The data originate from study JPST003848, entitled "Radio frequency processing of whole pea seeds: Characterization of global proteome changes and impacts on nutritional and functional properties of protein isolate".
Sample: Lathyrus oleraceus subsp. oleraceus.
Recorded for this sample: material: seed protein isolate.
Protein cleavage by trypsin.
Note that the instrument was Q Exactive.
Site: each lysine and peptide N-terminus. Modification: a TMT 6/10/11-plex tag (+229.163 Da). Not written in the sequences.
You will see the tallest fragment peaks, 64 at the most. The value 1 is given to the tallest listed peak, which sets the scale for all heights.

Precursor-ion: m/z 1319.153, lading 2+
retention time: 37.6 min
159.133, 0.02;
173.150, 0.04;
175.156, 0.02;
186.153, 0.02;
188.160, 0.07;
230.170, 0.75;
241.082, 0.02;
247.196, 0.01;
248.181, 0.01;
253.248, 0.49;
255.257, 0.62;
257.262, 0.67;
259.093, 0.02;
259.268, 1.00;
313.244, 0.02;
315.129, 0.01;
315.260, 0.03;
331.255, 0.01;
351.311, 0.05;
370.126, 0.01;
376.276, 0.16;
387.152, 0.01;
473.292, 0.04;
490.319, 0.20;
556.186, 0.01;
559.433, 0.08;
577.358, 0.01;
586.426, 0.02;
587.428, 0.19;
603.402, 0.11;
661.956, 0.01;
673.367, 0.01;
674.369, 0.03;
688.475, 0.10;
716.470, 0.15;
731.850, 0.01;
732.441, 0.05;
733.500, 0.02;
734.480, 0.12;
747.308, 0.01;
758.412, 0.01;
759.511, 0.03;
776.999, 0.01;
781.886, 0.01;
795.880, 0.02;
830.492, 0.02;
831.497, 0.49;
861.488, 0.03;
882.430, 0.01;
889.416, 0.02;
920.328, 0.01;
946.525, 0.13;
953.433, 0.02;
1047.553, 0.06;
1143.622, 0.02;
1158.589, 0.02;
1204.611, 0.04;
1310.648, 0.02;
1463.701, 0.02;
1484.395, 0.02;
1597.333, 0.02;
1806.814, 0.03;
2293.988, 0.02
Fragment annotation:
whole tag: 230.17
int EQG: 315.13
y_1: 376.28
int EEQ: 387.15
y_2-NH3: 473.29
y_2: 490.32
a_1: 559.43
b_1: 587.43
y_3: 603.40
a_2: 688.48
b_2: 716.47
b_8++: 731.85
y_4: 732.44
b_9++: 795.88
b_3: 831.50
y_5: 861.49
b_4: 946.53
b_12++: 953.43
y_7: 1047.55
y_8-NH3: 1158.59
b_6: 1204.61
p-NH3++: 1310.65
y_13: 1806.81
Potential peptides:
#1 KEDDEEEEQGEEEINK	99%
Modifications: only the fixed ones | Matched intensity: 43% | Backbone bonds with an ion: 12 of 15 | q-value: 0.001 | Neutral mass: 2636.291 Da | Stretches of unproven order: G10-E11